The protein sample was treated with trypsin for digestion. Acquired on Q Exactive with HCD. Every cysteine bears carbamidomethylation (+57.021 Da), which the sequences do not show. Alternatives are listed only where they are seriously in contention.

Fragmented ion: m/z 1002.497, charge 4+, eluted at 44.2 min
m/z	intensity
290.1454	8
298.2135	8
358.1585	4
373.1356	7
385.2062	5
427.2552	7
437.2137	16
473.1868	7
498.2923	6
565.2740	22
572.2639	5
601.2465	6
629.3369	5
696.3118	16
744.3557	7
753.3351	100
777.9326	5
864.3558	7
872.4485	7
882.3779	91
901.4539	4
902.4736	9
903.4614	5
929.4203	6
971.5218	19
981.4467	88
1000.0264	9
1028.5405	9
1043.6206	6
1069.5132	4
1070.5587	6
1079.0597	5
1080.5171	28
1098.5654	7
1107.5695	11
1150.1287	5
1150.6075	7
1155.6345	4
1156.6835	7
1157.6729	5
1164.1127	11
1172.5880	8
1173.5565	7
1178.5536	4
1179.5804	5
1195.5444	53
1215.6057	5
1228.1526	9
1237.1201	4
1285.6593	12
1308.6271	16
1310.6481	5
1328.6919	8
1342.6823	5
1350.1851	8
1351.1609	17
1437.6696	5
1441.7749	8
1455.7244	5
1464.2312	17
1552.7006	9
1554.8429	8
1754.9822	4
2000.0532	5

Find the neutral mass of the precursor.
The value is 4005.959 Da, the product of (m/z − 1.00728) and 4.

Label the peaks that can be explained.
290.1454 [y2 +DR]; 437.2137 [y3 +F]; 565.2740 [y4 +Q]; 696.3118 [y5 +M]; 753.3351 [y6 +G]; 882.3779 [y7 +E]; 981.4467 [y8 +V]; 1080.5171 [y9 +V]; 1195.5444 [y10 +D]; 1308.6271 [y11 +L]; 1437.6696 [y12 +E]; 1552.7006 [y13 +D]; 298.2135 [b3 +LIA]; 427.2552 [b4 +E]; 498.2923 [b5 +A]; 629.3369 [b6 +M]; 744.3557 [b7 +D]; 872.4485 [b8 +K]; 971.5218 [b9 +V]; 1028.5405 [b10 +G]; 1441.7749 [b14]; 1554.8429 [b15 +I]; 777.9326 [b15 2+]; 1754.9822 [b17 +TV]; 1000.0264 [b19 2+ +ED]; 1079.0597 [b21 2+ +GT]; 1107.5695 [b22 2+ +G]; 1164.1127 [b23 2+ +L]; 1228.1526 [b24 2+ +Q]; 1350.1851 [b26 2+ +DE]; 1464.2312 [b28 2+ +LD]; 864.3558 [y7-H2O]; 1070.5587 [b21-NH3 2+]; 1098.5654 [b22-H2O 2+]; 1455.7244 [b28-NH3 2+]; 358.1585 [internal DEL]; 373.1356 [internal QDE]; 385.2062 [internal IAEA]; 473.1868 [internal DELD]

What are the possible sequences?
LIAEAMDKVGKEGVITVEDGTGLQDELDVVEGMQFDR
ID confidence: 99%
Runners-up: none close